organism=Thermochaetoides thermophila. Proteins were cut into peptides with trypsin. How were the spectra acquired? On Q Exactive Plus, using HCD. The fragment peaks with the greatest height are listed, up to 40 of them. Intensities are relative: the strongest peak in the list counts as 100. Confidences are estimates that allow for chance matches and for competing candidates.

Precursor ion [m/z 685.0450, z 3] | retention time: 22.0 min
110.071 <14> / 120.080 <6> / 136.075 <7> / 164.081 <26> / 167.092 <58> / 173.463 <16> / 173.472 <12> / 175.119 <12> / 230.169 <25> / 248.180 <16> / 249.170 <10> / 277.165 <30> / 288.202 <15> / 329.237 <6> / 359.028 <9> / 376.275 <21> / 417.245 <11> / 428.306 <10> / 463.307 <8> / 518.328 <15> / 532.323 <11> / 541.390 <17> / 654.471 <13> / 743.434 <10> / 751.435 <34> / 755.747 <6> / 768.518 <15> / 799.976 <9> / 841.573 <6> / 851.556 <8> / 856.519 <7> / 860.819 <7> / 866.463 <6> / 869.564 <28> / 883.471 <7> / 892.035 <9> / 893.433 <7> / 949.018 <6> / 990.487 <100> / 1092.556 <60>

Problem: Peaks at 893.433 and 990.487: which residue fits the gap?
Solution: gap=97.054; residue=proline (P); residue mass=97.053

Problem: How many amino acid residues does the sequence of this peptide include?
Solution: 15 residues.

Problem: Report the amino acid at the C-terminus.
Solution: R, that is, arginine.

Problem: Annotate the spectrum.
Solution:
990.487: y8
869.564: b6
230.169: intact tag
541.390: b3
768.518: b5
288.202: y2
110.071: Imm-H
654.471: b4
175.119: y1
532.323: b7++
417.245: y3
428.306: b2
851.556: b6-H2O
893.433: y7
136.075: Imm-Y
883.471: b13++
841.573: a6
329.237: b1

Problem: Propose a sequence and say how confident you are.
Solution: (tmt)-VVIINTH(cam)PYTPDELR
Reliability: 90%
Lower-ranked matches: none

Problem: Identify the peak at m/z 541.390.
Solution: The peak at m/z 541.390 belongs to b3, i.e. the first 3 residues (VVI), charge 1+.

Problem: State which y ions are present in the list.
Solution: y1, y2, y3, y7 and y8.

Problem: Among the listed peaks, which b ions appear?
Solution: b1, b2, b3, b4, b5, b6, b7 and b13.